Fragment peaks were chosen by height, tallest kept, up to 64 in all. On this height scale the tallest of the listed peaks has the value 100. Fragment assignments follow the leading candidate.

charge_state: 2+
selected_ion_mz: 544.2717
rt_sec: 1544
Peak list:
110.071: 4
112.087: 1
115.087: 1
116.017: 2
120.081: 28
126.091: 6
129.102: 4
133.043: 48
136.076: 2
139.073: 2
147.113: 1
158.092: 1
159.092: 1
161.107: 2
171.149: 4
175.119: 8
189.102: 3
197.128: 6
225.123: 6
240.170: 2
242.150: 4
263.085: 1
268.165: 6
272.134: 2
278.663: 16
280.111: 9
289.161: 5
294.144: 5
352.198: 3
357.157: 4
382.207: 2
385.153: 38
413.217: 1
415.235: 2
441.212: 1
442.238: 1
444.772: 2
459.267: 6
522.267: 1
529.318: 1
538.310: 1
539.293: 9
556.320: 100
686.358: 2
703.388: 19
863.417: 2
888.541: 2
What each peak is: 175.119 y1, 289.161 y2, 459.267 y3, 556.320 y4, 278.663 y4++, 703.388 y5, 352.198 y5++, 863.417 y6, 225.123 b2, 385.153 b3, 158.092 y1-NH3, 272.134 y2-NH3, 442.238 y3-NH3, 538.310 y4-H2O, 539.293 y4-NH3, 686.358 y5-NH3, 197.128 a2, 357.157 a3, 240.170 PK(+42.01)-CO internal, 268.165 PK(+42.01) internal, 382.207 PK(+42.01)N internal, 415.235 FPK(+42.01) internal, 112.087 immonium R-NH3, 120.081 immonium F, 126.091 immonium K(ac)-NH3, 133.043 immonium C(cam)
Assignment: (-17.03)-QLC(+57.02)FPK(+42.01)NR
How sure: 99%
Also possible: none
Mods: cyclisation to pyroglutamate on the N-terminus, carbamidomethylation on C3 and acetylation on K6
Calculated monoisotopic mass: 1086.5281 Da
Matched intensity: 86%
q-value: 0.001
Protein match: Exonuclease (SCO6341, O86610)
Species: Streptomyces coelicolor
Precursor neutral mass: 1086.529 Da

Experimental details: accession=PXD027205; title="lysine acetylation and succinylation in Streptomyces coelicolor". Material from Streptomyces coelicolor was analysed. Sample conditions: strain: M145; material: mycelium cells; medium: TSB with 50 mM glucose; time: log phase, 2 days. Cleaved with trypsin. MS instrument: Q Exactive HF-X | fragmentation: HCD.